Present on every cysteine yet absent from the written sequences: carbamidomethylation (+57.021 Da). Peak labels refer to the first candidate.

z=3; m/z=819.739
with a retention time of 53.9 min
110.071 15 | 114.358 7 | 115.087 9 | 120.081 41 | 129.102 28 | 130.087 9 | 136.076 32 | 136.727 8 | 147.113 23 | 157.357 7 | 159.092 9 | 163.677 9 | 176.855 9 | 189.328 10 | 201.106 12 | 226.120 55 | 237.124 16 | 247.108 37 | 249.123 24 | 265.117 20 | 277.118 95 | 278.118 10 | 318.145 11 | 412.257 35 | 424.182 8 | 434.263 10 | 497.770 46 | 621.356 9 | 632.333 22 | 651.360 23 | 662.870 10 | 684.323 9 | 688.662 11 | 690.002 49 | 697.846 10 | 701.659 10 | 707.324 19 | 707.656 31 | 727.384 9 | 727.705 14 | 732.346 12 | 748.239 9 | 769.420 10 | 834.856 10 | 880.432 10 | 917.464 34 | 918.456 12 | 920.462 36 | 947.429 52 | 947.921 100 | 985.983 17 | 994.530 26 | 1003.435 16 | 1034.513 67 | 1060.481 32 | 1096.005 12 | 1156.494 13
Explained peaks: y1 = 147.113, y4 = 412.257, y7 = 769.420, y9 = 994.530, y9++ = 497.770, y12++ = 651.360, y17++ = 920.462, y18++ = 985.983, y19++ = 1034.513, y20+++ = 727.705, b2 = 277.118, b10 = 1156.494, y1-H2O = 129.102, y1-NH3 = 130.087, a2 = 249.123, immonium F = 120.081
Peptide: FELPMGTTEQPPLPQQTQPPAK and a sodium ion in place of a proton (+21.982 Da), position not fixed by the fragments [40%]; alternatively another sequence or form [60%]

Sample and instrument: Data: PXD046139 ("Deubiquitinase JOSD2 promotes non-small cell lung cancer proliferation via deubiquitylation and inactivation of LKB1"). The biological source of the sample is Homo sapiens. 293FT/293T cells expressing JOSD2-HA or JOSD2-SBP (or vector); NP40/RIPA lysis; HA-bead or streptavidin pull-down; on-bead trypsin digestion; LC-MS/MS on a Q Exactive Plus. Conditions of this sample: material: cell lysate affinity pull-down. Protease used: trypsin. The spectra come from Q Exactive Plus, and fragmentation was by HCD.